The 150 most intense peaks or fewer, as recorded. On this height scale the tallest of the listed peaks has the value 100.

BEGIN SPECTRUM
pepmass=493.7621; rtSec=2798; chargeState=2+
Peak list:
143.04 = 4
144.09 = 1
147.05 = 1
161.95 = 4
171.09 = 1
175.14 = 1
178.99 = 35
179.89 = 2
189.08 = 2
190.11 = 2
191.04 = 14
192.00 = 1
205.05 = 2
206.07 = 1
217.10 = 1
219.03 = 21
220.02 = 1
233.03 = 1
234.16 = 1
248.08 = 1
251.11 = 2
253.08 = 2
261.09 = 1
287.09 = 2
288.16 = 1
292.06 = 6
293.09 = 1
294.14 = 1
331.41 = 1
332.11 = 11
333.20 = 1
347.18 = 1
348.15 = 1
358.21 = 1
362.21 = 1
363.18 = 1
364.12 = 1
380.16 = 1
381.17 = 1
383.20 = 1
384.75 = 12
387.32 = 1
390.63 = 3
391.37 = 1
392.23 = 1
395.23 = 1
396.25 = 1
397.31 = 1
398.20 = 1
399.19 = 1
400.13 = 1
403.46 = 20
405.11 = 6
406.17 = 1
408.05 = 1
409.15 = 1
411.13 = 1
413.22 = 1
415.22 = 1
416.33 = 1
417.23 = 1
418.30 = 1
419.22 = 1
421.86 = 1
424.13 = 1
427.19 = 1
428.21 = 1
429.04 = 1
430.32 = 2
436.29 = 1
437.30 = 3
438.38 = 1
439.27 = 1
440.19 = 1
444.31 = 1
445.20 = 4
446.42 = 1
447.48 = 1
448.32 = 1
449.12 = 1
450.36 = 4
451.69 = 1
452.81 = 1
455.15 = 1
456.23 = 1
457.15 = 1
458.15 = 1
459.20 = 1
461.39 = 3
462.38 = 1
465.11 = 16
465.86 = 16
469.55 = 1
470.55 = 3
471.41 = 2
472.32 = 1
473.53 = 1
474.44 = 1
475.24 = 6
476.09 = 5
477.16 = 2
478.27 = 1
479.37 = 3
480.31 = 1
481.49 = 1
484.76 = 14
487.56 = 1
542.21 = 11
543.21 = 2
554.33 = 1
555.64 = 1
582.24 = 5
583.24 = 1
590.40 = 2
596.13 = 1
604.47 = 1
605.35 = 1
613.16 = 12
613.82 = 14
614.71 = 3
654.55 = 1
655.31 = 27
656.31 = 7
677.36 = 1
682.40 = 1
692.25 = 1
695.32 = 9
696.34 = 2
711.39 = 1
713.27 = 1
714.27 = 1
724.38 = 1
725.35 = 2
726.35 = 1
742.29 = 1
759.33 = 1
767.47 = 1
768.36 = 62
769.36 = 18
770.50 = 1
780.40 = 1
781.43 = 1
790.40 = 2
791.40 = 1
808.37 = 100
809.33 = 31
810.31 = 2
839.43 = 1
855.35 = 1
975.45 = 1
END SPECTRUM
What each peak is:
| m/z | ion |
|---|---|
| 178.99 | y1 |
| 292.06 | y2 |
| 405.11 | y3 |
| 542.21 | y4 |
| 655.31 | y5 |
| 768.36 | y6 |
| 384.75 | y6(2+) |
| 450.36 | y7(2+) |
| 219.03 | b2 |
| 332.11 | b3 |
| 445.20 | b4 |
| 582.24 | b5 |
| 695.32 | b6 |
| 808.37 | b7 |
| 161.95 | y1-17 |
| 191.04 | a2 |
| 484.76 | prec-18(2+) |
| 406.17 | y3 13C |
| 543.21 | y4 13C |
| 583.24 | b5 13C |
| 656.31 | y5 13C |
| 696.34 | b6 13C |
| 769.36 | y6 13C |
| 809.33 | b7 13C |
Peptide candidates:
1. SMILHLLC(cam) (confidence 99%)
Mods: carbamidomethylation on C8 | Calculated monoisotopic mass: 985.5089 Da | Intensity explained: 66% | Bond coverage: 7 of 7 | Measured neutral mass: 985.510 Da | Order not fixed by the main ion series: none

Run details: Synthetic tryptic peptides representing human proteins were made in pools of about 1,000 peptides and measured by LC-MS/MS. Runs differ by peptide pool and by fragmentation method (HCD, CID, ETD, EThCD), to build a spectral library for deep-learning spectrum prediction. Recorded for this sample: run type: standard; material: synthetic tryptic peptide pool. Recorded with CID fragmentation (instrument: Orbitrap Fusion ETD). Fragments were measured at unit resolution, so match them within 0.5 m/z. The peptides are synthetic standards.